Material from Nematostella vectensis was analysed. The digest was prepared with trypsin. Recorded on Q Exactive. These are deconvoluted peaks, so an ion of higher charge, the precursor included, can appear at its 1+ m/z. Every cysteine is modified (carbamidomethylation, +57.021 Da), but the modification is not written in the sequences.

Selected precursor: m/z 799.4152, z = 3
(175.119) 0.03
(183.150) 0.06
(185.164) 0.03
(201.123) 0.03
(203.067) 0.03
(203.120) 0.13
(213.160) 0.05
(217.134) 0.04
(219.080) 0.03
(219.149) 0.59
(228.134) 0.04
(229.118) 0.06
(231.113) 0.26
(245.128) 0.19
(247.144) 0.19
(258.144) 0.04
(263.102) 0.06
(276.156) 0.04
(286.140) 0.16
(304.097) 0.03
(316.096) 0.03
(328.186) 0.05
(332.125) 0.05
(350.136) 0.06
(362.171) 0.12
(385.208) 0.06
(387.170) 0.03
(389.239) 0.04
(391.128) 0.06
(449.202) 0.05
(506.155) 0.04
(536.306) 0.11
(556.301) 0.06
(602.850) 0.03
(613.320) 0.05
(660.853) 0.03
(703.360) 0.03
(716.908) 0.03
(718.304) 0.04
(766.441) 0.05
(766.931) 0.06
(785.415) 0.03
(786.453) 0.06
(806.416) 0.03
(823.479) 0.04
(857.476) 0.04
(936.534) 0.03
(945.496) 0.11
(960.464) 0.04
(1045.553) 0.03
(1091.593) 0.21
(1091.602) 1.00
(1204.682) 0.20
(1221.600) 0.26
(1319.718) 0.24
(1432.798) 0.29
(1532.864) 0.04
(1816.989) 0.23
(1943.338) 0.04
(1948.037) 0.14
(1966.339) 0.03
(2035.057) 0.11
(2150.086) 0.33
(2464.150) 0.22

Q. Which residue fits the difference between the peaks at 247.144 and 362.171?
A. Here the gap is 115.027, a match for aspartate (D) with its residue mass of 115.027.

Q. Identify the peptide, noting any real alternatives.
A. VFDSMGDIVLDIPHAHIFLEK
Confidence in the match: secure

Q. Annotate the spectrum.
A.
185.164,internal IV-CO
201.123,internal DI-CO
203.067,internal DS
213.160,internal IV
219.080,internal SM
219.149,a2
229.118,internal DI
247.144,b2
258.144,y2-H2O
263.102,internal FD
276.156,y2
286.140,internal GDI
304.097,internal MGD
328.186,internal DIV
332.125,internal FDS-H2O
350.136,internal FDS
362.171,b3
385.208,internal GDIV
389.239,y3
391.128,internal DSMG
449.202,b4
536.306,y4
556.301,internal PHAHI
602.850,y10^2+
716.908,y12^2+
766.441,y13^2+
786.453,y6
857.476,y7
1091.602,y9
1204.682,y10
1319.718,y11
1432.798,y12
1816.989,y16
1948.037,y17
2035.057,y18
2150.086,y19